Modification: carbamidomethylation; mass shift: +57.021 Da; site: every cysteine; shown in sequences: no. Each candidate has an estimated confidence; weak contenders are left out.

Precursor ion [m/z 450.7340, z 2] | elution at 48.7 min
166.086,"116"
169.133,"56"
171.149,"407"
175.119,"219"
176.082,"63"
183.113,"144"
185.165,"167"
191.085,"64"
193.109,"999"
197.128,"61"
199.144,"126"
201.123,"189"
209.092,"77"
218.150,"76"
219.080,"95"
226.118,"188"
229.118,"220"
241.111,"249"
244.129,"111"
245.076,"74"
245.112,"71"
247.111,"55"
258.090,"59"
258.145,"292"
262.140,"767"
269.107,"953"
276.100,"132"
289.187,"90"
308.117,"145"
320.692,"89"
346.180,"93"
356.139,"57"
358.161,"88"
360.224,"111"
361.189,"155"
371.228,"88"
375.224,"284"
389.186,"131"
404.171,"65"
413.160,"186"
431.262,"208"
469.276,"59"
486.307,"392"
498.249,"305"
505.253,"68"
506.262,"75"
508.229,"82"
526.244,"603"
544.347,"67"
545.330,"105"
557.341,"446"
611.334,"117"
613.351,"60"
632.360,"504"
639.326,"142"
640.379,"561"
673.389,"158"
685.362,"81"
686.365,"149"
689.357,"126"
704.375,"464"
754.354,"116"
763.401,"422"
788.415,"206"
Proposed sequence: HMSGLLDK (99%)
Modified residues: none | Chemical formula: C38H65N11O12S | Monoisotopic mass: 899.4535 Da | Precursor mass error: -0.0 ppm | Species: Ruegeria pomeroyi | Observed mass: 899.453 Da
Interpreted peaks: 262.14: y2, 375.22: y3, 545.33: y5, 632.36: y6, 763.40: y7, 269.11: b2, 356.14: b3, 413.16: b4, 526.24: b5, 639.33: b6, 754.35: b7, 244.13: y2-H2O, 245.11: y2-NH3, 508.23: b5-H2O, 241.11: a2, 498.25: a5, 611.33: a6, 258.09: internal MSG-H2O, 258.15: internal SGL, 276.10: internal MSG, 371.23: internal SGLL, 389.19: internal MSGL

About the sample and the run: The study covers Alteromonas macleodii and Ruegeria pomeroyi DSS-3. Sample conditions: strain: DSS-3; material: cells; medium: acetate. Digestion protease: trypsin. The experiment used Orbitrap Fusion as its mass spectrometer.